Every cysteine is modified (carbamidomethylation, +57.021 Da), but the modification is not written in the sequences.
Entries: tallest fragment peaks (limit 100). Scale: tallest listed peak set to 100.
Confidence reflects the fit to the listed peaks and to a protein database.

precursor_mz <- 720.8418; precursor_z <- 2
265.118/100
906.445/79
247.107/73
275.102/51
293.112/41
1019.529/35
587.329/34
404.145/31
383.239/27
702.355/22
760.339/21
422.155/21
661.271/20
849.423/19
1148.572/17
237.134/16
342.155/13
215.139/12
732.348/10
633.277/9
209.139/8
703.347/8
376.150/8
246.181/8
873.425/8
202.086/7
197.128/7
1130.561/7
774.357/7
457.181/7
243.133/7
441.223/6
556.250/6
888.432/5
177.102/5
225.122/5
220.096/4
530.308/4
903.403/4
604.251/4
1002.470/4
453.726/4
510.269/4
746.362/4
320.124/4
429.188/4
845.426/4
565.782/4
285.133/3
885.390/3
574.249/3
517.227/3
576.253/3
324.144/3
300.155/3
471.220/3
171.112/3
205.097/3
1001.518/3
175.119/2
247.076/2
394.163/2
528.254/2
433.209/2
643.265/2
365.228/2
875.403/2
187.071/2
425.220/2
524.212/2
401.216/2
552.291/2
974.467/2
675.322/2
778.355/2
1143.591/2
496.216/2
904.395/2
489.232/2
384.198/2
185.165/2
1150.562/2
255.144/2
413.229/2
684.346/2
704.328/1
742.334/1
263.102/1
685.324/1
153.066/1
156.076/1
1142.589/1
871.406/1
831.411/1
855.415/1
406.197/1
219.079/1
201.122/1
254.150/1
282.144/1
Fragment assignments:
- 265.118: a2
- 906.445: y8
- 275.102: b2-H2O
- 293.112: b2
- 1019.529: y9
- 587.329: y5
- 404.145: b3-H2O
- 383.239: y3
- 702.355: y6
- 422.155: b3
- 849.423: y7
- 1148.572: y10
- 237.134: int HV
- 342.155: int GFH
- 215.139: int EL-CO
- 209.139: int HV-CO
- 246.181: y2
- 1130.561: y10-H2O
- 457.181: int DGFH
- 243.133: int EL
- 441.223: int GFHV
- 888.432: y8-H2O
- 177.102: int GF-CO
- 225.122: int EL-H2O
- 530.308: y4
- 453.726: y8²⁺
- 510.269: y9²⁺
- 320.124: int GFD
- 565.782: y10-H2O²⁺
- 285.133: int FH
- 574.249: b5-H2O
- 517.227: b4-H2O
- 300.155: int ELG
- 171.112: int LG
- 205.097: int GF
- 1001.518: y9-H2O
- 394.163: a3
- 433.209: int LGFD
- 365.228: y3-H2O
- 425.220: y7²⁺
- 684.346: y6-H2O
- 263.102: int FD
- 685.324: y6-NH3
- 831.411: y7-H2O
- 406.197: int YEL
- 282.144: int ELG-H2O
Peptide candidates:
- EYELGFDGFHVK 99%
Theoretical neutral mass: 1439.6721 Da | Precursor error: -2.1 ppm | Share of listed intensity explained: 70% | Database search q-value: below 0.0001 | From protein: Isobutyryl-CoA dehydrogenase (SPO0693, Q5LVK7) | Position in protein: 393-404 | Measured neutral mass: 1439.669 Da

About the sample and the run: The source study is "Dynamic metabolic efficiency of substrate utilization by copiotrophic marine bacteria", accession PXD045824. Species listed for the study: Alteromonas macleodii and Ruegeria pomeroyi DSS-3. Proteolysis: trypsin. For these measurements the instrument was Orbitrap Fusion.